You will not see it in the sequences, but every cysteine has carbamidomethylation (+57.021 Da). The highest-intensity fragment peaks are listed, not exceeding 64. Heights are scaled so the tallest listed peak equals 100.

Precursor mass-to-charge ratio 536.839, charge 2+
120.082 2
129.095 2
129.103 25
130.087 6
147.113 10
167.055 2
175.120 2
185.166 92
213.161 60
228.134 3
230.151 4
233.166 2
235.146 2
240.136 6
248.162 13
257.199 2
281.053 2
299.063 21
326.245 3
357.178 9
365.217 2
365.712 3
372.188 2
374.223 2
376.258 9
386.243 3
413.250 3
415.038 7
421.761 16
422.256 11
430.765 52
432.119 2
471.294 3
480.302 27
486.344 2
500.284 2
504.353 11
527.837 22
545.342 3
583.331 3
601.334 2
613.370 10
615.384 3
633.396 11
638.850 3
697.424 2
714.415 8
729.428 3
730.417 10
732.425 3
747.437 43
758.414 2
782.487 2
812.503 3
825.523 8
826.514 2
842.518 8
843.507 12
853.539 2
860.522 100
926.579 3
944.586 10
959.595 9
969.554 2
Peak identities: 129.10 y1-18 | 130.09 y1-17 | 147.11 y1 | 185.17 a2 | 213.16 b2 | 228.13 int. LN | 230.15 y2-18 | 248.16 y2 | 257.20 int. KK | 326.25 b3 | 357.18 int. LNE | 365.22 y6-18^2+ | 365.71 y6-17^2+ | 372.19 int. NEK | 374.22 y6^2+ | 376.26 y3 | 386.24 int. EKK | 421.76 y7-18^2+ | 422.26 y7-17^2+ | 430.77 y7^2+ | 471.29 y8-18^2+ | 480.30 y8^2+ | 486.34 y4-18 | 500.28 int. NEKK | 504.35 y4 | 527.84 prec-18^2+ | 615.38 y5-18 | 633.40 y5 | 697.42 b6 | 729.43 y6-18 | 730.42 y6-17 | 747.44 y6 | 825.52 b7 | 842.52 y7-18 | 843.51 y7-17 | 860.52 y7 | 926.58 b8 | 959.60 y8
Best hit: LVLNEKKTK
Probability: 99%
PTMs: none
Theoretical neutral mass: 1071.6652 Da
Intensity explained: 85%
Bond coverage: 8 of 8
Organism: Homo sapiens

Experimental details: The specimen is from Homo sapiens. For these spectra the fragmentation method was HCD.